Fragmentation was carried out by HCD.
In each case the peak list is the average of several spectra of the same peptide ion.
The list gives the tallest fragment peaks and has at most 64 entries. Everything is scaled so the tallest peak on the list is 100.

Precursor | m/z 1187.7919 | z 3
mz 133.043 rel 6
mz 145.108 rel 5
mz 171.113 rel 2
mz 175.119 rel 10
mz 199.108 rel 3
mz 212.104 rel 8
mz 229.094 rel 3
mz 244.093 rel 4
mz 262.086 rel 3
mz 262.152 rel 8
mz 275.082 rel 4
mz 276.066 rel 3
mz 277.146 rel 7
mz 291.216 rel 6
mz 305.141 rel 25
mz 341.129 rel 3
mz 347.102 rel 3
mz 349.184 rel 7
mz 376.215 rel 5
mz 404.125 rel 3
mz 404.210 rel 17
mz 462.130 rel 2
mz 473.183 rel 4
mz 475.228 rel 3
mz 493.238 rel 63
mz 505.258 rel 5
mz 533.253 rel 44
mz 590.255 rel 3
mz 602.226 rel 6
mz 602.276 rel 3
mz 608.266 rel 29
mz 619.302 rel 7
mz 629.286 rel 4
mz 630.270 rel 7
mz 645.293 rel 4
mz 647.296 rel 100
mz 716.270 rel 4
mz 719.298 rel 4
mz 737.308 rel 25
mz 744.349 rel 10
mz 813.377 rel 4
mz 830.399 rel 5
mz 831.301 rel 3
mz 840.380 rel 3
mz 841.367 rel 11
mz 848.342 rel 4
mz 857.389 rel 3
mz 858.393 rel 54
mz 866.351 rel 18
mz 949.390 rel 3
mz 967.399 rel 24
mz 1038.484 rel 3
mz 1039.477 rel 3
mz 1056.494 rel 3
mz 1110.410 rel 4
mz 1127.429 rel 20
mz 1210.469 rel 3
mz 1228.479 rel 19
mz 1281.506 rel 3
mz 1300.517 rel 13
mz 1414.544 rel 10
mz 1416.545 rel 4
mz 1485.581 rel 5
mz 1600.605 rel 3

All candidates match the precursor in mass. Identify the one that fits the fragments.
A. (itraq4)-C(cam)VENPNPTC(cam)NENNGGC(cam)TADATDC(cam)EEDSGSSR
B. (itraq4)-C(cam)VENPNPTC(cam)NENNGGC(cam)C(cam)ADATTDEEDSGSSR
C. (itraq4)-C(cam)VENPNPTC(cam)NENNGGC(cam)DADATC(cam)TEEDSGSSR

(C)

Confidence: 0.99
Explained peaks: y(1) +R (175.119) | y(2) +S (262.152) | y(3) +S (349.184) | y(5) +SG (493.238) | y(6) +D (608.266) | y(7) +E (737.308) | y(8) +E (866.351) | y(9) +T (967.399) | y(10) +C(cam) (1127.429) | y(11) +T (1228.479) | y(13) +DA (1414.544) | y(14) +A (1485.581) | y(15) +D (1600.605) | b(1) +(itraq4)-C(cam) (305.141) | b(2) +V (404.210) | b(3) +E (533.253) | b(4) +N (647.296) | b(5) +P (744.349) | b(6) +N (858.393) | b(8) +PT (1056.494) | y(5)-H2O (475.228) | y(6)-H2O (590.255) | y(7)-H2O (719.298) | y(8)-H2O (848.342) | y(9)-H2O (949.390) | y(10)-NH3 (1110.410) | y(11)-H2O (1210.469) | y(12)-H2O (1281.506) | b(4)-H2O (629.286) | b(4)-NH3 (630.270) | b(6)-H2O (840.380) | b(6)-NH3 (841.367) | b(8)-H2O (1038.484) | a(1) (277.146) | a(2) (376.215) | a(3) (505.258) | a(4) (619.302) | a(6) (830.399) | PT-CO internal (171.113) | PT internal (199.108) | NP internal (212.104) | NN internal (229.094) | EN internal (244.093) | TC(cam) internal (262.086) | C(cam)N internal (275.082) | C(cam)D internal (276.066) | C(cam)DA internal (347.102) | C(cam)NE internal (404.125) | C(cam)DAD internal (462.130) | NPTC(cam) internal (473.183) | PTC(cam)NE internal (602.226) | PTC(cam)NEN internal (716.270) | C(cam) immonium (133.043) | tag ion (145.108) | b(8)-H2O+i (1039.477)